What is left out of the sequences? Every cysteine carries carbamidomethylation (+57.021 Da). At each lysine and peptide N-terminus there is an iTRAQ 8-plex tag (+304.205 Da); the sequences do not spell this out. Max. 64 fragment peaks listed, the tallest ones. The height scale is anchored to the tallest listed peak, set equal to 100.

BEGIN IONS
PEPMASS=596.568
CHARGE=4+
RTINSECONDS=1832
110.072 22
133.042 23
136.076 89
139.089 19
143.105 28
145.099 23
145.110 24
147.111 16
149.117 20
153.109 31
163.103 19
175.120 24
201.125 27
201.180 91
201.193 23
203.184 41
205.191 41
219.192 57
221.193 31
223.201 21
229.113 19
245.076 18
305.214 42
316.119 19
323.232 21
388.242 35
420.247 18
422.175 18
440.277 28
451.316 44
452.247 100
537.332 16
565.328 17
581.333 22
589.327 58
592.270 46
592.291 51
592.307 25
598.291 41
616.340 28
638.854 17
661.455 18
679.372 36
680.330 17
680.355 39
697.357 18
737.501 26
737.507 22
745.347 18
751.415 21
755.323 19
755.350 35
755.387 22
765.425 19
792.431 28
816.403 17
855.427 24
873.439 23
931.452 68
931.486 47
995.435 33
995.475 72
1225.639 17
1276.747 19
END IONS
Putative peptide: KIQESYGDVYGICSR
Estimated confidence: strong
Mods: only the fixed ones
Elemental formula: C90[13C]14H167N27[15N]2O32S
Intensity explained: 17%
Bonds covered: 6 of 14
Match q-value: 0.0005
Protein match: Calcium-transporting ATPase (ATP2B1, A0ABI7X7K9)
Position in protein: 48-62
Organism: Felis catus
Measured neutral mass: 2382.243 Da
Interpreted peaks:
- 133.04: imm C(cam)
- 136.08: imm Y
- 175.12: y1
- 305.21: whole tag
- 422.18: y3
- 592.29: y5
- 592.31: p-NH3^4
- 737.51: b1
- 755.35: y6
- 765.43: b8^2

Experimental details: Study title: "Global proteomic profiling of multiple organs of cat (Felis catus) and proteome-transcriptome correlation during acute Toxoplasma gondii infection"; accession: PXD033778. Source species: Felis catus. Experimental condition: time: 7 days post-infection. Cleaved with trypsin. Source instrument: TripleTOF 5600.